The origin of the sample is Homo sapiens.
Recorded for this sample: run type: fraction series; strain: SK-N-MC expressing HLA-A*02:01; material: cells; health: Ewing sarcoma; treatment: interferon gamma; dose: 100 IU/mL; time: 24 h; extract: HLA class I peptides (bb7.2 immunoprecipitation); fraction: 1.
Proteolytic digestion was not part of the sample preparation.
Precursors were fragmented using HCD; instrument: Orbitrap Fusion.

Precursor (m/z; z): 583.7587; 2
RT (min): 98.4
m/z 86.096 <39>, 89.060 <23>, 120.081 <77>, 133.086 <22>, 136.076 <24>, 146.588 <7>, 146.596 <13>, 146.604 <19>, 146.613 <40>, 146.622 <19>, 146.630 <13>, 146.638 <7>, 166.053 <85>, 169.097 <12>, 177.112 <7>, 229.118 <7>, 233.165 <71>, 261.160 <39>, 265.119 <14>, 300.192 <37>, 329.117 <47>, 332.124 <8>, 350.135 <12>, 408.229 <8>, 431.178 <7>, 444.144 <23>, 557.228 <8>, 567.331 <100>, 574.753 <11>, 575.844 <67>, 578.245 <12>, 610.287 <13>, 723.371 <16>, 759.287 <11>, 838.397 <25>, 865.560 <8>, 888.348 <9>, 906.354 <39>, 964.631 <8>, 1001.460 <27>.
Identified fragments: y1 +M[Oxidation] at 166.05, y2 +Y at 329.12, y3 +D at 444.14, y4 +L at 557.23, y6 +SD at 759.29, y7 +F at 906.35, b2 +FI at 261.16, b3 +F at 408.23, b5 +SD at 610.29, b6 +L at 723.37, b7 +D at 838.40, b8 +Y at 1001.46, y2-CH4SO at 265.12, y7-H2O at 888.35, a2 at 233.17, parent-H2O²⁺ at 574.75, int. DL at 229.12, int. FSD-H2O at 332.12, int. FSD at 350.14, int. SDLD at 431.18, L/I immonium at 86.10, F immonium at 120.08, Y immonium at 136.08
First choice: FIFSDLDYM[Oxidation] (very high)
Modified residues: oxidation on M9
Monoisotopic mass: 1165.5002 Da
Precursor error: +2.3 ppm
Matched intensity: 60%
Source protein: Tryptophan--tRNA ligase, cytoplasmic (WARS1, P23381)
Protein's organism: Homo sapiens
Precursor neutral mass: 1165.503 Da
Stretches of unproven order: F1-I2, S4-D5